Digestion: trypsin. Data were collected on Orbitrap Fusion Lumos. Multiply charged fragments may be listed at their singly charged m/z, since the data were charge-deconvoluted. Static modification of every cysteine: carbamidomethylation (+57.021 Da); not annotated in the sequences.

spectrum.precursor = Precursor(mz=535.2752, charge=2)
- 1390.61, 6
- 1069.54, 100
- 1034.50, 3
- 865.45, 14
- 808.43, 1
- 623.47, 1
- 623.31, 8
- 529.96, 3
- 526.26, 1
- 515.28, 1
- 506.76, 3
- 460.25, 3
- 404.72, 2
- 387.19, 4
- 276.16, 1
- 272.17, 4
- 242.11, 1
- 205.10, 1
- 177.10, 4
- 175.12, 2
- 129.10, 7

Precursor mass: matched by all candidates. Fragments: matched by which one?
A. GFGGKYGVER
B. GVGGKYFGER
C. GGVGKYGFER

A
Looking at matched b and y ions, we get 8 for A, 2 for B and 2 for C.

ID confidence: 99%
Marked peaks: y1 +R = 175.12, y4 +GVE = 460.25, y5 +Y = 623.31, y7 +GK = 808.43, y7^2 = 404.72, y8 +G = 865.45, y9^2 +F = 506.76, b2 +GF = 205.10, a2 = 177.10, p-18^2 = 526.26, p = 1069.54